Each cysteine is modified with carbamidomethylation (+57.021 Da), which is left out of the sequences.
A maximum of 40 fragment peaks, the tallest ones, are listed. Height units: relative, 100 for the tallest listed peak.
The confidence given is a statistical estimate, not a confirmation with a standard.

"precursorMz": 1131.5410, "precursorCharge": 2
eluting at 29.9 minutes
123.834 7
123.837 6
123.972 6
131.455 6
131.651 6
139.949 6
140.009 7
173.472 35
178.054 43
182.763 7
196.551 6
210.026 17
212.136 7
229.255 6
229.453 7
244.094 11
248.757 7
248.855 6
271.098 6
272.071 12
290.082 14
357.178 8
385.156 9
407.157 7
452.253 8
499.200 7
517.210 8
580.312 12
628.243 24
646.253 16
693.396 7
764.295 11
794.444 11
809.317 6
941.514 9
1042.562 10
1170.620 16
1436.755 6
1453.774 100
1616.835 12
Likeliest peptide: ECLNEYPSVQTFTIQSAFK (99%)
Molecular formula: C101H152N24O33S; Monoisotopic mass: 2261.0674 Da; Matched intensity: 61%; Bond coverage: 11 of 18; Source protein: Phosphoenolpyruvate carboxylase (ppcA, Q1PXR4); Residues: 272-290; Taxon: Kuenenia stuttgartiensis; Neutral mass: 2261.067 Da
Peaks accounted for: 244.094 internal NE, 272.071 b2-H2O, 290.082 b2, 357.178 internal LNE, 385.156 b3-H2O, 407.157 internal NEY, 452.253 y4, 499.200 b4-H2O, 517.210 b4, 580.312 y5, 628.243 b5-H2O, 646.253 b5, 693.396 y6, 794.444 y7, 809.317 b6, 941.514 y8, 1042.562 y9, 1170.620 y10, 1436.755 y13-NH3, 1453.774 y13, 1616.835 y14

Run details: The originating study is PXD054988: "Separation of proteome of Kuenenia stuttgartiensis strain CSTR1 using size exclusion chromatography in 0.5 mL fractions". The sample under study is from Candidatus Kuenenia stuttgartensis. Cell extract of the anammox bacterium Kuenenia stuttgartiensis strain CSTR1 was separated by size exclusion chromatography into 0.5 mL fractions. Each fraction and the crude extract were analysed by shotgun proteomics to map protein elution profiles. Sample details: run type: fraction series; strain: CSTR1; material: cell extract; extract: size exclusion fraction F18 (0.5 mL); fraction: F18. Proteins were cut into peptides with trypsin. The instrument was Orbitrap Fusion, and the fragmentation method was HCD.